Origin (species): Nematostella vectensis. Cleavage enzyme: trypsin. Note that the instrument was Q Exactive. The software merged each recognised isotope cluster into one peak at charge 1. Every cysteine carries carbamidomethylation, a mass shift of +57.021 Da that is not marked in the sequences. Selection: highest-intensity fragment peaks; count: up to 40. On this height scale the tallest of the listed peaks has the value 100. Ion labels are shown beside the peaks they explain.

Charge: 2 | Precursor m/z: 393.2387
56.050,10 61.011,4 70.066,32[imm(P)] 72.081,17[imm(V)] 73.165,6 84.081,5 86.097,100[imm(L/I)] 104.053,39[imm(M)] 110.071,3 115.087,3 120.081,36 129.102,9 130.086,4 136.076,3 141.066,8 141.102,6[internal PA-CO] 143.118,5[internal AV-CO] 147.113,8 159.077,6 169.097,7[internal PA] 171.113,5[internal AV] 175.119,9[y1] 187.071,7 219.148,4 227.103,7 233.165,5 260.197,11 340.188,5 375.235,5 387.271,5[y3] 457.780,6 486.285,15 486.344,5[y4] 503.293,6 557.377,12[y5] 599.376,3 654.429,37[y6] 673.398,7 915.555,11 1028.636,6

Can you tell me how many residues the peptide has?
Peptide length = 7 residues.

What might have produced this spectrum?
MPAVVIR (confidence 0.98)

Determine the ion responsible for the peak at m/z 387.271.
The ion at m/z 387.271 is y3, corresponding to the last 3 residues (VIR), charge 1+.

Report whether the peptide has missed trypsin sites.
None.